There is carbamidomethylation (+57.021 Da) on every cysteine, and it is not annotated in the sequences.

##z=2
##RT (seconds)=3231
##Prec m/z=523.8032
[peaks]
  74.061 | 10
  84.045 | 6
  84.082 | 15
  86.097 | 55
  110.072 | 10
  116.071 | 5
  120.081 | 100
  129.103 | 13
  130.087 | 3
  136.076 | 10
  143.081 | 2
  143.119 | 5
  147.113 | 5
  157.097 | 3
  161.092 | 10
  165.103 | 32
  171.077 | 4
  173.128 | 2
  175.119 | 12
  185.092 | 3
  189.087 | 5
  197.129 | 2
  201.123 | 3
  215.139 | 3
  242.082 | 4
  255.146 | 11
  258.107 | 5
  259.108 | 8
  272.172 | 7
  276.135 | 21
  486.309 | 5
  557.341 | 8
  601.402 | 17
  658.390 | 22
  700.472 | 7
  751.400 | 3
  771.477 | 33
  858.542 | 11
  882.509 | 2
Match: FQLTATLPR
Estimated probability: 99%
Mods: none
Elemental formula: C48H79N13O13
Share of listed intensity explained: 63%
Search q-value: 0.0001
Order not shown by the fragments: F1-Q2, T6-L7
Peak identities: 74.061 is immonium T | 84.045 is immonium Q-NH3 | 86.097 is immonium L/I | 120.081 is immonium F | 175.119 is y1 | 197.129 is int LT-H2O | 215.139 is int LT | 255.146 is y2-NH3 | 259.108 is b2-NH3 | 272.172 is y2 | 276.135 is b2 | 486.309 is y4 | 557.341 is y5 | 658.390 is y6 | 771.477 is y7 | 882.509 is y8-NH3

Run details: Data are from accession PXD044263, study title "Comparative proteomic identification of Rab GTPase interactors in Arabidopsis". The biological source of the sample is Arabidopsis thaliana. Conditions of this sample: strain: Col-0; material: roots; treatment: naphthyl acetic acid; dose: 5 µM; time: 3 days after treatment (17 days growth); medium: 0.3x Murashige and Skoog, 1% sucrose, liquid; extract: anti-GFP co-immunoprecipitation of crosslinked microsomes. The protein sample was treated with trypsin for digestion. Tandem mass spectra were obtained on Q Exactive.